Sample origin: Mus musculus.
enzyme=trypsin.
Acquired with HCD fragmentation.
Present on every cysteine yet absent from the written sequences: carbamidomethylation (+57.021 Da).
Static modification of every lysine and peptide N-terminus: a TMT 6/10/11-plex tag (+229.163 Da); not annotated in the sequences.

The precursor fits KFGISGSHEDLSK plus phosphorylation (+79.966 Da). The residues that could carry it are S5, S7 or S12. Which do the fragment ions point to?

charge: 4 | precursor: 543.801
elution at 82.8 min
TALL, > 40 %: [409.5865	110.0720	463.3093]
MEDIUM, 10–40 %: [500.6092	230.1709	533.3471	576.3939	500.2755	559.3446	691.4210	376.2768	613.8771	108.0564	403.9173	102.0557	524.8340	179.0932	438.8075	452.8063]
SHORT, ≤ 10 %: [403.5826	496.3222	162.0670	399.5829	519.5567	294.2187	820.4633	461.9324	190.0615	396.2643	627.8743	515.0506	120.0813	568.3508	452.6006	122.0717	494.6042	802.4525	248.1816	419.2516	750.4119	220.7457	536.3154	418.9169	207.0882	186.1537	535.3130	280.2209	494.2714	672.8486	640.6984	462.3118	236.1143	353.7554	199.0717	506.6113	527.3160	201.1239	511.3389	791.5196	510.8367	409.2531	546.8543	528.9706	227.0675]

The modification sits at S7, so the peptide is KFGISGS(ph)HEDLSK. S7, not S5, is consistent with b5++ at 496.3222 and b6++ at 524.8340. When tested against y2 at 463.3093, y3 at 576.3939 and y4 at 691.4210, the placement at S7 holds and the placement at S12 does not.

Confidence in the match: good, 95%
Fragment assignments:
E immonium	102.06
H immonium	110.07
F immonium	120.08
intact tag	230.17
b1++	294.22
y1	376.28
b3++	396.26
b4++	452.81
y2	463.31
b5++	496.32
b6++	524.83
b7-H3PO4++	559.34
y3	576.39
b8-H3PO4++	627.87
y4	691.42
b3	791.52
y5-H2O	802.45
y5	820.46